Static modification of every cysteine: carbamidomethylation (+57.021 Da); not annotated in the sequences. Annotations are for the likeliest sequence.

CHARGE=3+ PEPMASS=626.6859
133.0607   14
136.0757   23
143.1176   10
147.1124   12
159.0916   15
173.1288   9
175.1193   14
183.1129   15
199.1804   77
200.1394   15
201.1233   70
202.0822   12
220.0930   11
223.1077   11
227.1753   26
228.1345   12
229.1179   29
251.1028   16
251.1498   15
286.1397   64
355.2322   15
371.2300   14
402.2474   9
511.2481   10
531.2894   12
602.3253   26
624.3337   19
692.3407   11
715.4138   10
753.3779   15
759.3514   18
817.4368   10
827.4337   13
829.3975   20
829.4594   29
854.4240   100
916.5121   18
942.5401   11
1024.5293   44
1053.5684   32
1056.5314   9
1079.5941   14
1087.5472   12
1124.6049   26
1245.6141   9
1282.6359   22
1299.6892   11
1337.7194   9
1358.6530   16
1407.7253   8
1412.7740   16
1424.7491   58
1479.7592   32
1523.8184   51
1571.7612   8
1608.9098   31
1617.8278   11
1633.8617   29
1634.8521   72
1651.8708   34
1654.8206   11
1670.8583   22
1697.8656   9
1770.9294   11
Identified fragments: 147.1124 (y1), 916.5121 (y8), 1053.5684 (y9), 1124.6049 (y10), 1337.7194 (y12), 1424.7491 (y13), 1523.8184 (y14), 1651.8708 (y15), 227.1753 (b2), 355.2322 (b3), 371.2300 (y3-NH3), 1407.7253 (y13-NH3), 1633.8617 (y15-H2O), 1634.8521 (y15-NH3), 817.4368 (y15-H2O++), 199.1804 (a2)
Match: LIQVSNVAHNATLEQLK - 99%
Elemental formula: C82H140N24O26
Calculated monoisotopic mass: 1877.0371 Da
Precursor mass error: -0.6 ppm
Protein match: RRM domain-containing protein (NEMVEDRAFT_v1g203470, A7RX62)
Protein's organism: Nematostella vectensis
Observed mass: 1877.036 Da

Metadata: Derived from Nematostella vectensis. For digestion, trypsin was used. Data acquired on Q Exactive. Fragment m/z values are singly charged equivalents where a charge could be assigned, and as recorded otherwise.